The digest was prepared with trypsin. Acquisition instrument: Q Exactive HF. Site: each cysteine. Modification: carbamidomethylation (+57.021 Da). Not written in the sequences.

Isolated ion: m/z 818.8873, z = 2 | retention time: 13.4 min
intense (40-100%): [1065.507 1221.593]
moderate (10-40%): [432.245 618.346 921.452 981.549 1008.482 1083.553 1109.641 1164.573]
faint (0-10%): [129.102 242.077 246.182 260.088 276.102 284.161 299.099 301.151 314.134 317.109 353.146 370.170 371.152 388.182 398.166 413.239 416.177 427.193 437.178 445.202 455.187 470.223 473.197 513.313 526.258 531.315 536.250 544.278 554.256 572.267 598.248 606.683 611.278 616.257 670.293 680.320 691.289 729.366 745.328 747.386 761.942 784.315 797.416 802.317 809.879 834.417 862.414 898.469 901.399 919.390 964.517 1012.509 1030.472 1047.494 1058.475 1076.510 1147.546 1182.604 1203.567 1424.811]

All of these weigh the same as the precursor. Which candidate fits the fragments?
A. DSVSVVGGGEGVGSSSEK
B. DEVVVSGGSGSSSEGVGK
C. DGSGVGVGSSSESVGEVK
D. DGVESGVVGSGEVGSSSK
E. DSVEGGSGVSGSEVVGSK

C, peptide DGSGVGVGSSSESVGEVK.

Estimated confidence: 99%
Fragment ions: y2 = 246.182, y4 = 432.245, y5 = 531.315, y6 = 618.346, y7 = 747.386, y8 = 834.417, y9 = 921.452, y10 = 1008.482, y11 = 1065.507, y12 = 1164.573, y13 = 1221.593, b3 = 260.088, b4 = 317.109, b5 = 416.177, b6 = 473.197, b7 = 572.267, y1-18 = 129.102, y11-18 = 1047.494, y12-17 = 1147.546, b3-18 = 242.077, b4-18 = 299.099, b5-18 = 398.166, b6-18 = 455.187, b7-18 = 554.256, b8-18 = 611.278, a5 = 388.182, a6 = 445.202, p-18^2 = 809.879, int GSGV = 301.151